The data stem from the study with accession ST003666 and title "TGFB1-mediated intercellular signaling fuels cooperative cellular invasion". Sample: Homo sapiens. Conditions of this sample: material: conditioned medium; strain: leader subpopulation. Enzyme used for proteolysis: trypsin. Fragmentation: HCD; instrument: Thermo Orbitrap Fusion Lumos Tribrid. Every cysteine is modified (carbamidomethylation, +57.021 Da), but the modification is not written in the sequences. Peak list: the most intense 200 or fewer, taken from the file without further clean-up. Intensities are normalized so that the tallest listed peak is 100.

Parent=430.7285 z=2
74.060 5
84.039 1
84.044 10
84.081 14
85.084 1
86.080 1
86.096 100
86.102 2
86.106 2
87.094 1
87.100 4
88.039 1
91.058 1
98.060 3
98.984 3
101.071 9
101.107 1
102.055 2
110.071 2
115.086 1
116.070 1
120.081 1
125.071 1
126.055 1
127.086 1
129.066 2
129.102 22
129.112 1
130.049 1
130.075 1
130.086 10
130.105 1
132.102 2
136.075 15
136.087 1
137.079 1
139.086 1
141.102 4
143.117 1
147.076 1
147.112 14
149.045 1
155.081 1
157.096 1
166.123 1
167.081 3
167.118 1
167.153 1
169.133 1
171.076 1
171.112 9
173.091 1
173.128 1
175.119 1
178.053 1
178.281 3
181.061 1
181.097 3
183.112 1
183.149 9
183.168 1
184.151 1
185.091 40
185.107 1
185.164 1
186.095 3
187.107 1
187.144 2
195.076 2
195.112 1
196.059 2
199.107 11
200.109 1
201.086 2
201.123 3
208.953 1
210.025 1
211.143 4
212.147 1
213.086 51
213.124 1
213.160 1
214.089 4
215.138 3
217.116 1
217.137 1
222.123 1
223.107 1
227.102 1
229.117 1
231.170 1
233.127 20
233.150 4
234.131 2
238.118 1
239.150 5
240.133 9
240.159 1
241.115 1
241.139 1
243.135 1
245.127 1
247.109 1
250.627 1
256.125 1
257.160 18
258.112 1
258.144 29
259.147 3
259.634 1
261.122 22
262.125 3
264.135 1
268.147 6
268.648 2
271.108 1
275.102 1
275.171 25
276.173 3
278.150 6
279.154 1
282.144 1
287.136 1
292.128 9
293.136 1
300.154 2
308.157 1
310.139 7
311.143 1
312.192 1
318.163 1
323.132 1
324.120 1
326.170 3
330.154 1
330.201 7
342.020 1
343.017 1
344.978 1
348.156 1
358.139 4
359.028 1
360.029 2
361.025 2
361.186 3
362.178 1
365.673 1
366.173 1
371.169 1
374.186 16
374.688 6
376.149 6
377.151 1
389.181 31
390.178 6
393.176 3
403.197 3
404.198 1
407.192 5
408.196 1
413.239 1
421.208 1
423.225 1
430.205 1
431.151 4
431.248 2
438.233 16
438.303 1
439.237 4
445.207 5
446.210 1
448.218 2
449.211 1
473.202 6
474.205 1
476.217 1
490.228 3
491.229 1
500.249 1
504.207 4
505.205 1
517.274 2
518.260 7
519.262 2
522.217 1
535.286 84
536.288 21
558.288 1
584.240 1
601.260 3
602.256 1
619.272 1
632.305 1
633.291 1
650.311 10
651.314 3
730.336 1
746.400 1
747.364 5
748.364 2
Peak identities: 147.112: y1 +K, 275.171: y2 +Q, 438.233: y3 +Y, 535.286: y4 +P, 268.147: y4^2, 650.311: y5 +D, 747.364: y6 +P, 374.186: y6^2, 211.143: b2 +LP, 326.170: b3 +D, 423.225: b4 +P, 129.102: y1-H2O, 130.086: y1-NH3, 257.160: y2-H2O, 258.144: y2-NH3, 421.208: y3-NH3, 517.274: y4-H2O, 518.260: y4-NH3, 259.634: y4-NH3^2, 632.305: y5-H2O, 633.291: y5-NH3, 730.336: y6-NH3, 365.673: y6-NH3^2, 308.157: b3-H2O, 183.149: a2, 185.091: PD-CO internal, 213.086: PD internal, 233.127: PY-CO internal, 261.122: PY internal, 264.135: YQ-CO internal, 292.128: YQ internal, 310.139: PDP internal, 376.149: DPY internal, 389.181: PYQ internal, 473.202: PDPY internal, 504.207: DPYQ internal, 601.260: PDPYQ internal, 84.044: imm(Q-NH3), 84.081: imm(K-NH3), 86.096: imm(L/I), 88.039: imm(D), 101.071: imm(Q), 101.107: imm(K), 136.075: imm(Y), 85.084: imm(K-NH3)+i, 137.079: imm(Y)+i, 184.151: a2+i, 186.095: PD-CO internal+i, 212.147: b2+i, 214.089: PD internal+i, 234.131: PY-CO internal+i, 259.147: y2-NH3+i, 262.125: PY internal+i, 268.648: y4^2+i, 276.173: y2+i, 311.143: PDP internal+i, 366.173: y6-NH3^2+i, 374.688: y6^2+i, 377.151: DPY internal+i, 439.237: y3+i, 474.205: PDPY internal+i, 519.262: y4-NH3+i, 536.288: y4+i, 651.314: y5+i, 748.364: y6+i
Ranked matches:
* LPDPYQK [99%]
Calculated mass: 859.4440 Da | Matched intensity: 76% | Cleavages seen: 6 of 6 | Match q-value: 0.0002 | Protein match: Prosaposin (PSAP, P07602) | Location: 443-449 | Neutral mass: 859.442 Da